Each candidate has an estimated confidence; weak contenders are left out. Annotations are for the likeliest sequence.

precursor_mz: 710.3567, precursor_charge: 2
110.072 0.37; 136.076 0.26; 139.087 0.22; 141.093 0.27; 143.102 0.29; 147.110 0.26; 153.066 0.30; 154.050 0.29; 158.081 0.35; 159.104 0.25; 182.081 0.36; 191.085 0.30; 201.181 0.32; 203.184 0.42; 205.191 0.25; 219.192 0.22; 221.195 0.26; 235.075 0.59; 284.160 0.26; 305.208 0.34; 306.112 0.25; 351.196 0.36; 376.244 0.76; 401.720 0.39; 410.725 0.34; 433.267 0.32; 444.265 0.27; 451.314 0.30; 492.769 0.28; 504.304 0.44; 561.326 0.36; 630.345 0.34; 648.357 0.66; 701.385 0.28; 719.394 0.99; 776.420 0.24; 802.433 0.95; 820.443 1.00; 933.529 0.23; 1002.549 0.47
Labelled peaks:
182.081	y_1
376.244	b_1
433.267	b_2
504.304	b_3
561.326	b_4
648.357	b_5
719.394	b_6
820.443	b_7
933.529	b_8
630.345	b_5-H2O
701.385	b_6-H2O
802.433	b_7-H2O
1002.549	b_9-H2O
235.075	int SM[+15.9949]
306.112	int SM[+15.9949]A
136.076	Y immonium
Top hit: [+304.2054]-AGAGSATLSM[+15.9949]AY 99%
Chemical formula: C53[13C]7H98N15[15N]O21S; Theoretical neutral mass: 1418.7018 Da; Mass error: -2.1 ppm; Matched intensity: 54%; Bond coverage: 9 of 11; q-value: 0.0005; Precursor neutral mass: 1418.699 Da; Cleavage: one end was not made by the enzyme; Order not fixed by the main ion series: S9-A11

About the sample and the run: The sample material stems from Sus scrofa domesticus. Sample details: run type: fraction series; strain: Duroc x Landrace x Large White crossbred; material: longissimus dorsi skeletal muscle; multiplexed diets: control (1.31% lysine), lysine deficiency (0.83% lysine), lysine rescue, pooled reference; fraction: 12. Enzymatic digestion was performed using trypsin. Setup: Orbitrap Fusion, HCD.